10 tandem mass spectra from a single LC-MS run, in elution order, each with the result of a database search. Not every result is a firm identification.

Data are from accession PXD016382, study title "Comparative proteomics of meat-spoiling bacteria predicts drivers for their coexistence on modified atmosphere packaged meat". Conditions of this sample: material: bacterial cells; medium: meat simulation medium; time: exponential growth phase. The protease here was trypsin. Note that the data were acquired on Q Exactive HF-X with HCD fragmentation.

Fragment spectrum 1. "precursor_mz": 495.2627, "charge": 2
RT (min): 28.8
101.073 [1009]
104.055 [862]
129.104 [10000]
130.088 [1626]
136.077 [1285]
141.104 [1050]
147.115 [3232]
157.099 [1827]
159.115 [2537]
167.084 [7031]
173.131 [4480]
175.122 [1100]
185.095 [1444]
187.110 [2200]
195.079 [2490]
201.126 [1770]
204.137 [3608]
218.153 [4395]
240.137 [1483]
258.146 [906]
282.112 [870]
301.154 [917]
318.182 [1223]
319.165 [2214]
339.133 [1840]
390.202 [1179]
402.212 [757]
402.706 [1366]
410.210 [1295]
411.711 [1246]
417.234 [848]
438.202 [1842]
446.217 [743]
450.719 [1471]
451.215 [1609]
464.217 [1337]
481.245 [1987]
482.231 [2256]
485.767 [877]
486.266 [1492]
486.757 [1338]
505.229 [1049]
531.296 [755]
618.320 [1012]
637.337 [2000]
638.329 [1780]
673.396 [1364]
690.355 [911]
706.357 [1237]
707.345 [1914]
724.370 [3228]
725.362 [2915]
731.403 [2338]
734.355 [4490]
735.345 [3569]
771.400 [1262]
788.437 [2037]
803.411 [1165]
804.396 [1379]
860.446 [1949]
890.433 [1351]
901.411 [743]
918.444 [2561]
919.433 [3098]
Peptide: VSPS[Dehydrated]GVYNGK
Est. probability: 80%
Alternatives: anything else (20%)
Measured neutral mass: 988.511 Da
Marked peaks: y1-H2O = 129.104; y1-NH3 = 130.088; immonium Y = 136.077; y1 = 147.115; a2 = 159.115; b2 = 187.110; y2 = 204.137; y3-NH3 = 301.154; y3 = 318.182; y8++ = 402.212; b5 = 410.210; y4-NH3 = 464.217; y4 = 481.245; precursor-H2O++ = 486.266; precursor-NH3++ = 486.757; y6 = 637.337; y7 = 706.357; y8 = 803.411; y9 = 890.433

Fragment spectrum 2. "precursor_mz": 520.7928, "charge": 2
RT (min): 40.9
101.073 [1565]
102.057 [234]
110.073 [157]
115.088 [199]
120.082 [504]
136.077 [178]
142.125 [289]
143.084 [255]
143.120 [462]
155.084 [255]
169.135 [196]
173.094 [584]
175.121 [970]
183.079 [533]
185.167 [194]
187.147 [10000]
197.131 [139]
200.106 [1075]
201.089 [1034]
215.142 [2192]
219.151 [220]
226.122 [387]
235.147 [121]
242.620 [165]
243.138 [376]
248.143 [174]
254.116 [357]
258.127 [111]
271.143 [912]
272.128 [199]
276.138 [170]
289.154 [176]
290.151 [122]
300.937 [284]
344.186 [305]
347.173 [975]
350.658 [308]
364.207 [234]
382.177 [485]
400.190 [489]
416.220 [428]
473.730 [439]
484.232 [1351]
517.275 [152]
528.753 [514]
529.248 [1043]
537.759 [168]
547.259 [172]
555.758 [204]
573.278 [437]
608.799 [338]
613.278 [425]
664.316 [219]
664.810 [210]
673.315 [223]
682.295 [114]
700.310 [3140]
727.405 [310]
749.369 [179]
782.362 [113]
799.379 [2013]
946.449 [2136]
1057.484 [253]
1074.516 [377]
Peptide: no reliable match
Measured neutral mass: 1039.571 Da

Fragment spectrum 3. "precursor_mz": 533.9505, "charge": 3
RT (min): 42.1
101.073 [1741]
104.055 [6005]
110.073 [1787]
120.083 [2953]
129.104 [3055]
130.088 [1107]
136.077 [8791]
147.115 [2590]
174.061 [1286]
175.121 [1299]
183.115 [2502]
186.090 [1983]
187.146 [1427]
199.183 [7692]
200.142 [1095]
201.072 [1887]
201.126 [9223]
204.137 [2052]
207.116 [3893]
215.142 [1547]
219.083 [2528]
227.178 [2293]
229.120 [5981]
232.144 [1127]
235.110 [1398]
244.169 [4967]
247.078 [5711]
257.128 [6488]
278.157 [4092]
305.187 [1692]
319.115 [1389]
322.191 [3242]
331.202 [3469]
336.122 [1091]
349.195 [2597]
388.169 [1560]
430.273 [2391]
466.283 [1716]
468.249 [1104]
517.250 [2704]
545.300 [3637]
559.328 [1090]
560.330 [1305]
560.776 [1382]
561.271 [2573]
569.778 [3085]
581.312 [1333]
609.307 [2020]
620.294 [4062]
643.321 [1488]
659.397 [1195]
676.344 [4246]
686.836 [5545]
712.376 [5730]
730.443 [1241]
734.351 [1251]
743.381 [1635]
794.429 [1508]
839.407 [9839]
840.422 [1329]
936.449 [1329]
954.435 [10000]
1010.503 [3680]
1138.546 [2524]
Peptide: ILSFQSENVDKYR selected as M+1
Est. probability: 99%
PTMs: none
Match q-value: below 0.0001
Measured neutral mass: 1598.830 Da (M+1 peak)
Order not fixed by the main ion series: F4-Q5, S6-E7, N8-V9, K11-Y12
Marked peaks: immonium Q = 101.073; immonium F = 120.083; immonium Y = 136.077; y1 = 175.121; a2 = 199.183; b2 = 227.178; y3 = 466.283; y9-H2O++ = 560.776; y9-NH3++ = 561.271; y4 = 581.312; y10++ = 643.321; y11++ = 686.836; y12++ = 743.381; y6 = 794.429; y8 = 1010.503

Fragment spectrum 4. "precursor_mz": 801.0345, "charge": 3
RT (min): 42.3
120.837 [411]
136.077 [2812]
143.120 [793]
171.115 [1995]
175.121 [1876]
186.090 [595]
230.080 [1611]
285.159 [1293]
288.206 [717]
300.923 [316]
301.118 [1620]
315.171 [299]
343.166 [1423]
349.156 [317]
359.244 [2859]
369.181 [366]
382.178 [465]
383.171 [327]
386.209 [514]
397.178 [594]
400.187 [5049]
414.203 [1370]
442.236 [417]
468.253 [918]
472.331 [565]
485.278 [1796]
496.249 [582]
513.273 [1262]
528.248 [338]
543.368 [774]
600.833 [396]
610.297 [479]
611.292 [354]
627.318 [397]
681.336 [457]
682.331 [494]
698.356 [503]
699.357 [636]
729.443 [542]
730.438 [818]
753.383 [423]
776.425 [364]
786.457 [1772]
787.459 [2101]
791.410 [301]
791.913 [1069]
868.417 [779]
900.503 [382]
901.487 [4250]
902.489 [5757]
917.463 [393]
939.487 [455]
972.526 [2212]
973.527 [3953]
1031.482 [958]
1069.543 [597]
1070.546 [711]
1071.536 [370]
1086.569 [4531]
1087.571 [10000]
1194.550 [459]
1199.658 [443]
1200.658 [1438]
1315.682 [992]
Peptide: EKDEQEVYGQYYDYNESIK selected as M+1
Est. probability: 55%
Alternatives: anything else (45%)
Measured neutral mass: 2400.082 Da (M+1 peak)
Marked peaks: immonium Y = 136.077; y6 = 753.383; y7 = 868.417; y8 = 1031.482; y9 = 1194.550

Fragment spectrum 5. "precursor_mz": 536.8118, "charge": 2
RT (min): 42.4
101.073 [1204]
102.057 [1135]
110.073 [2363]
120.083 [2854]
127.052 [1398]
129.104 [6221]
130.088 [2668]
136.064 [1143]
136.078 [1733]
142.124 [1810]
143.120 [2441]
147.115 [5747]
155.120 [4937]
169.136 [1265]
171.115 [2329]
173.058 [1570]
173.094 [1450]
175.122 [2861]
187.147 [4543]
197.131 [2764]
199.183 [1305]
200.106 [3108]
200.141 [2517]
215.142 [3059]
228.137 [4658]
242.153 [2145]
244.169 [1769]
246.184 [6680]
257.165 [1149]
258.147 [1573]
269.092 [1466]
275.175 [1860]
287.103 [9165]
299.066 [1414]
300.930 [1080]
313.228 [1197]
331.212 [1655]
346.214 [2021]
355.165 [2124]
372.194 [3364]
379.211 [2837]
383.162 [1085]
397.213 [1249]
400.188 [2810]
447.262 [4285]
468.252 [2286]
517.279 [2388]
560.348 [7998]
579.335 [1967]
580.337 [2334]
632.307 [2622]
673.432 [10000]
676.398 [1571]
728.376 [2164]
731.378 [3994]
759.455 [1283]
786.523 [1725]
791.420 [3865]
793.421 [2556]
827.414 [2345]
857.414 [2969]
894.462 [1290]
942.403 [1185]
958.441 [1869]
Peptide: N[Deamidated]GNIILTAQK
Est. probability: 98%
PTMs: deamidation on N1
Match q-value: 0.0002
Measured neutral mass: 1071.609 Da
Order not fixed by the main ion series: N1-G2
Marked peaks: immonium Q = 101.073; y1-H2O = 129.104; y1-NH3 = 130.088; y1 = 147.115; b2 = 173.058; y2-H2O = 257.165; y2-NH3 = 258.147; b3-H2O = 269.092; y2 = 275.175; b3 = 287.103; y3 = 346.214; a4 = 372.194; b4-NH3 = 383.162; b4 = 400.188; y4 = 447.262; y5 = 560.348; y6 = 673.432; y7 = 786.523

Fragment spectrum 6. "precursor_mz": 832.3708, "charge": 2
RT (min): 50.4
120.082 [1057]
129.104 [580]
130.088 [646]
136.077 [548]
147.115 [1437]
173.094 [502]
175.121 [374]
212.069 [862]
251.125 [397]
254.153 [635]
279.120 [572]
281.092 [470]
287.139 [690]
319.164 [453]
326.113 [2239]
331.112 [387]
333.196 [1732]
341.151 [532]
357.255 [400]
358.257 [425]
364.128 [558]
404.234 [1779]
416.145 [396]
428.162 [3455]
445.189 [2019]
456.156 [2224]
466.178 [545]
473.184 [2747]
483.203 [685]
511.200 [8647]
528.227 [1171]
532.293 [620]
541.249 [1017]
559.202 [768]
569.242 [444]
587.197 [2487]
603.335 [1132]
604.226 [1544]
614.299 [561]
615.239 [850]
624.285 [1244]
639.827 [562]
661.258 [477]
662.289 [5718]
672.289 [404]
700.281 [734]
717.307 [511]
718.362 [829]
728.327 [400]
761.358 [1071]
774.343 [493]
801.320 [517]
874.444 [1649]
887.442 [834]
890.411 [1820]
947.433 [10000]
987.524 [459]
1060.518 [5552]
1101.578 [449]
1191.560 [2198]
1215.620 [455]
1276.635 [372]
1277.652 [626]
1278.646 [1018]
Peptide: N[Ammonia-loss]GGNFMIGGDDAQAWK
Est. probability: 55%
Alternatives: NGGN[Ammonia-loss]FMIGGDDAQAWK (15%); anything else (30%)
The fragments leave the site open.
Measured neutral mass: 1662.727 Da
Marked peaks for the first candidate: immonium F = 120.082; y1-H2O = 129.104; y1-NH3 = 130.088; y1 = 147.115; b3 = 212.069; internal FM-CO = 251.125; internal FM = 279.120; b4 = 326.113; y2 = 333.196; y3 = 404.234; a5 = 445.189; b5-NH3 = 456.156; b5 = 473.184; y4 = 532.293; b6-NH3 = 587.197; y5 = 603.335; b6 = 604.226; b7-NH3 = 700.281; b7 = 717.307; y6 = 718.362; y8 = 890.411; y9 = 947.433; y10 = 1060.518; y11 = 1191.560

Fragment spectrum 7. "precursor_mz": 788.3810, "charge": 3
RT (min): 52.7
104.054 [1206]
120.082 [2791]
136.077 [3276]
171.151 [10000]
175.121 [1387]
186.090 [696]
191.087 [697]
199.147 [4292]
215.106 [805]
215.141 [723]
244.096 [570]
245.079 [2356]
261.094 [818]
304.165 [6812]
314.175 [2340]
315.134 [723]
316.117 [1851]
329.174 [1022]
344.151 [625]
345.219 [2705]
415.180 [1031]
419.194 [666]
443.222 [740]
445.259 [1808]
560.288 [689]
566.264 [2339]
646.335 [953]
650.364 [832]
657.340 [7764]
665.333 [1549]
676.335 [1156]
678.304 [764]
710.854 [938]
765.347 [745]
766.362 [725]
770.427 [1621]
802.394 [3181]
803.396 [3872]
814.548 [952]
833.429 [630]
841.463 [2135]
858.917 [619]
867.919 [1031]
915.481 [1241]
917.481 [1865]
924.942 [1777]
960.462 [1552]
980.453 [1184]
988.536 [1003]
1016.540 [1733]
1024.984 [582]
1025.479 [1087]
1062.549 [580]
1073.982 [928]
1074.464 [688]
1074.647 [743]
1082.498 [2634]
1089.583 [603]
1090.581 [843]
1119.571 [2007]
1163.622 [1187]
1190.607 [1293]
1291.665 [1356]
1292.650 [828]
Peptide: VVDEANEGQETAGFIHVFDER selected as M+1
Est. probability: 99%
PTMs: none
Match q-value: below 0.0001
Measured neutral mass: 2362.121 Da (M+1 peak)
Order not fixed by the main ion series: G8-Q9
Marked peaks: immonium F = 120.082; a2 = 171.151; y1 = 175.121; internal AN = 186.090; b2 = 199.147; internal VD = 215.106; internal NE = 244.096; internal DE = 245.079; y2 = 304.165; b3 = 314.175; internal EAN = 315.134; internal DEA = 316.117; internal VDE = 344.151; y3 = 419.194; b4 = 443.222; y9++ = 560.288; y4 = 566.264; y11++ = 646.335; y5 = 665.333; y12++ = 710.854; y6 = 802.394; y14++ = 803.396; y15-H2O++ = 858.917; y15++ = 867.919; y7 = 915.481; y16++ = 924.942; y17++ = 960.462; y18++ = 1024.984; y18++ 13C = 1025.479; y8 = 1062.549; y19-NH3++ = 1073.982; y19++ = 1082.498; y9 = 1119.571; y10 = 1190.607; y11 = 1291.665

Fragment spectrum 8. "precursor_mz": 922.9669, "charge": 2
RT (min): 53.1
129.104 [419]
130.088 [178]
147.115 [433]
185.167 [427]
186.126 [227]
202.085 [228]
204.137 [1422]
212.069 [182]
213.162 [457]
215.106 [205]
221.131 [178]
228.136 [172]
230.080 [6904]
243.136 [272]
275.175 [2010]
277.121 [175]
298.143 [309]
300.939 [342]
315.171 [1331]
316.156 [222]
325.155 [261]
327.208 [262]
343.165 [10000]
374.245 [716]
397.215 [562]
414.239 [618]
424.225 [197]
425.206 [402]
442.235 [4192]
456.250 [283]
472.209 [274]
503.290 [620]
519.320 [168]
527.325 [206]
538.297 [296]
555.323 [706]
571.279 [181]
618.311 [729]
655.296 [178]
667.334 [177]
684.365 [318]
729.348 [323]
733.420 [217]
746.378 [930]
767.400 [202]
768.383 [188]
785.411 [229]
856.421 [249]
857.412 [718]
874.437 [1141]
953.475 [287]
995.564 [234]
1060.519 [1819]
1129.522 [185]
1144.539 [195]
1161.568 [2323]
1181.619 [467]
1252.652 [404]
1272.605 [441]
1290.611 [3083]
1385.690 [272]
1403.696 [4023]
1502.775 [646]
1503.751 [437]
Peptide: DNLVIETWQQDEVAGK
Est. probability: 99%
PTMs: none
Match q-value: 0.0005
Measured neutral mass: 1843.919 Da
Order not fixed by the main ion series: D1-N2
Marked peaks: y1-H2O = 129.104; y1-NH3 = 130.088; y1 = 147.115; internal LV-CO = 185.167; y2-H2O = 186.126; a2 = 202.085; y2 = 204.137; b2-H2O = 212.069; internal LV = 213.162; internal NL = 228.136; b2 = 230.080; internal IE = 243.136; y3 = 275.175; a3 = 315.171; b3-H2O = 325.155; internal NLV = 327.208; b3 = 343.165; y4 = 374.245; a4 = 414.239; b4-H2O = 424.225; b4-NH3 = 425.206; b4 = 442.235; internal QDEV = 472.209; y5 = 503.290; a5 = 527.325; b5-NH3 = 538.297; b5 = 555.323; y6 = 618.311; b6-NH3 = 667.334; b6 = 684.365; y7-NH3 = 729.348; y7 = 746.378; b7-H2O = 767.400; b7-NH3 = 768.383; b7 = 785.411; y8-H2O = 856.421; y8-NH3 = 857.412; y8 = 874.437; y9 = 1060.519; y10-NH3 = 1144.539; y10 = 1161.568; y11-H2O = 1272.605; y11 = 1290.611; y12-H2O = 1385.690; y12 = 1403.696; y13 = 1502.775

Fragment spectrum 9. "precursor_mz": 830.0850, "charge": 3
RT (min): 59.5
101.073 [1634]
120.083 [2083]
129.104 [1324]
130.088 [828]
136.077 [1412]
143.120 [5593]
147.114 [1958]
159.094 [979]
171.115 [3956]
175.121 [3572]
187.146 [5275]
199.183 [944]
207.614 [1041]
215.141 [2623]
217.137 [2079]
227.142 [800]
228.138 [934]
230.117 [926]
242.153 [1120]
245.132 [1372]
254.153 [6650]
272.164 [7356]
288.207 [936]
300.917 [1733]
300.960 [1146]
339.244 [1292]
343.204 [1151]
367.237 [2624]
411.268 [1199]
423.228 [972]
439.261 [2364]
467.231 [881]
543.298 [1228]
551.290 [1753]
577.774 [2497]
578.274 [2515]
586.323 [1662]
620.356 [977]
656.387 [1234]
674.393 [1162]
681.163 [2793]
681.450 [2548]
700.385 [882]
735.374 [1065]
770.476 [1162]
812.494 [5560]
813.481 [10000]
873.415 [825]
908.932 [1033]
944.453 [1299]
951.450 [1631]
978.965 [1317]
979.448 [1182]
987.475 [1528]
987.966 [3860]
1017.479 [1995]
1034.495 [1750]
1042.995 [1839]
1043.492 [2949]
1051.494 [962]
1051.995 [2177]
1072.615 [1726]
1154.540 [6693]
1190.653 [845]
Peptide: no confident match
Measured neutral mass: 2487.233 Da

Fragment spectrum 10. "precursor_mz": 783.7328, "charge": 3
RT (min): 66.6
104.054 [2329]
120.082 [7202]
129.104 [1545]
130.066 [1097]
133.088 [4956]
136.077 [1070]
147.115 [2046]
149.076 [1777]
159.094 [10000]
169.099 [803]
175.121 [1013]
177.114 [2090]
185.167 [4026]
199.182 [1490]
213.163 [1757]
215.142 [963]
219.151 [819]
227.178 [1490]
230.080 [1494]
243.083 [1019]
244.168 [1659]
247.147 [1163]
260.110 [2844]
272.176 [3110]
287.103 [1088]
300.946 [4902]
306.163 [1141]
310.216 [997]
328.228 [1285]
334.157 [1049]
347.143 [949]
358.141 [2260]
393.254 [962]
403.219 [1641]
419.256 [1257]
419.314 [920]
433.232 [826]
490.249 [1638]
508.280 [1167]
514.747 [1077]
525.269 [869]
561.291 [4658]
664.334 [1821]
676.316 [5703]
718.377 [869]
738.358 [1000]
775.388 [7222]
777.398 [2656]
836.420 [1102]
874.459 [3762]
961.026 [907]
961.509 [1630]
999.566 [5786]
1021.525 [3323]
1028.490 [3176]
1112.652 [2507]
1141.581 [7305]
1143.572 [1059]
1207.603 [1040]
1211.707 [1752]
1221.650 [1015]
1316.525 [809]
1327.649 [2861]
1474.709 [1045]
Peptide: SAFSALHGADAIWFVVDASMPR selected as M+1
Est. probability: 99%
PTMs: none
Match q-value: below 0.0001
Measured neutral mass: 2348.177 Da (M+1 peak)
Order not fixed by the main ion series: S1-A11
Marked peaks: immonium M = 104.054; immonium F = 120.082; immonium W = 159.094; y1 = 175.121; internal FV-CO = 219.151; internal FV = 247.147; y2 = 272.176; internal WF-CO = 306.163; internal WF = 334.157; y3 = 403.219; y4 = 490.249; b11++ = 514.747; y5 = 561.291; b13++ = 664.334; y6 = 676.316; y7 = 775.388; precursor-H2O+++ = 777.398; y8 = 874.459; y9 = 1021.525; b11 = 1028.490; b12 = 1141.581; y10 = 1207.603; b13 = 1327.649; b14 = 1474.709